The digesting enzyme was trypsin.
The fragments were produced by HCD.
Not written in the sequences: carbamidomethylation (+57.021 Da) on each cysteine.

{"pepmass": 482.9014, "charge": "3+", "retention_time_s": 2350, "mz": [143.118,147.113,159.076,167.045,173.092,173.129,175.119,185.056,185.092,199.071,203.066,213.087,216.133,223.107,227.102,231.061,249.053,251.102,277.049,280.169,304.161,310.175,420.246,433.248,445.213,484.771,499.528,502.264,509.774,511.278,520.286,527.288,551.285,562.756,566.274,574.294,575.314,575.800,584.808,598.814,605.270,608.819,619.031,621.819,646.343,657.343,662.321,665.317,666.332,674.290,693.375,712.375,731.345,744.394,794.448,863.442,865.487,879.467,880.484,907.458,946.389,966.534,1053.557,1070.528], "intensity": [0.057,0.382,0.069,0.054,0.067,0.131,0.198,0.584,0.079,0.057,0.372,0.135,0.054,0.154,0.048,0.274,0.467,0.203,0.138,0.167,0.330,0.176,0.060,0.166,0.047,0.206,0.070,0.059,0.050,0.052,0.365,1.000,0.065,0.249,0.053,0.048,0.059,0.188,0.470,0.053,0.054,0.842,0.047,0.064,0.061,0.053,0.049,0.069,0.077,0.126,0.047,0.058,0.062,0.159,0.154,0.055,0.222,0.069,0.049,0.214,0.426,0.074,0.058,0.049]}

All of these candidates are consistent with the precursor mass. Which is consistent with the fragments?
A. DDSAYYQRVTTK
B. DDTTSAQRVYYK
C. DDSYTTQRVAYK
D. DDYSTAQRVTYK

D, DDYSTAQRVTYK. The b and y ion matches total 4 for A, 5 for B, 8 for C and 10 for D.

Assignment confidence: very high
Peak annotations:
- y1, 147.11
- y2, 310.18
- y6, 794.45
- y7, 865.49
- y7 2+, 433.25
- y8, 966.53
- y9 2+, 527.29
- y10 2+, 608.82
- y11 2+, 666.33
- b2, 231.06
- a2, 203.07
- internal RVTY, 520.29